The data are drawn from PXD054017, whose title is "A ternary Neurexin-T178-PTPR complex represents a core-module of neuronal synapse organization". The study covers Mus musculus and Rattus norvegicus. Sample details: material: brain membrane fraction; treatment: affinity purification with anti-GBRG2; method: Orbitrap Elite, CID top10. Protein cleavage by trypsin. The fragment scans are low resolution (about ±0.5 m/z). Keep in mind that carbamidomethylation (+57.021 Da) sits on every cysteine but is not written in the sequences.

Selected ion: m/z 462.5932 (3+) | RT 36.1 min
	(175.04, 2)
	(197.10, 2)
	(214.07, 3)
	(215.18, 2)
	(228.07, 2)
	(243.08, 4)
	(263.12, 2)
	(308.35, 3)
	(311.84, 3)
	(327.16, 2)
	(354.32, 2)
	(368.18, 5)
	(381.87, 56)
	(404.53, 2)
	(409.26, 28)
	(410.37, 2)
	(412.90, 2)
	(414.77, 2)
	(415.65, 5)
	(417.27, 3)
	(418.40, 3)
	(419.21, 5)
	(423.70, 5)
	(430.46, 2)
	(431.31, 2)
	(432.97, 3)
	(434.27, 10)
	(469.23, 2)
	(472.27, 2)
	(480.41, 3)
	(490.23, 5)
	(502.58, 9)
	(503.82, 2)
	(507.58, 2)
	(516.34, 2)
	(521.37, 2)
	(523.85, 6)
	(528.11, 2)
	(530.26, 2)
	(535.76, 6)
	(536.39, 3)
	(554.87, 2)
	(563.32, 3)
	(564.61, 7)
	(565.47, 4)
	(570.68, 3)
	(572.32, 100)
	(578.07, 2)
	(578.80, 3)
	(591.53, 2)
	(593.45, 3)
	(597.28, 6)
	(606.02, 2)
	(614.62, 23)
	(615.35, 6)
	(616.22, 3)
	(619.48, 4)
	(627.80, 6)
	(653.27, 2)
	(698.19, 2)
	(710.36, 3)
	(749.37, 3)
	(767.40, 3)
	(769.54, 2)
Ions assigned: 409.26 [y3], 619.48 [y5], 523.85 [y9++], 572.32 [y10++], 381.87 [y10+++], 243.08 [b2], 767.40 [b7], 410.37 [y3 isotope]
Peptide call: [Formyl]-LTPSRPSPLPHR [65%]; LT[Formyl]PSRPSPLPHR [20%]
Same sequence; the site is what is uncertain.
Observed mass: 1384.758 Da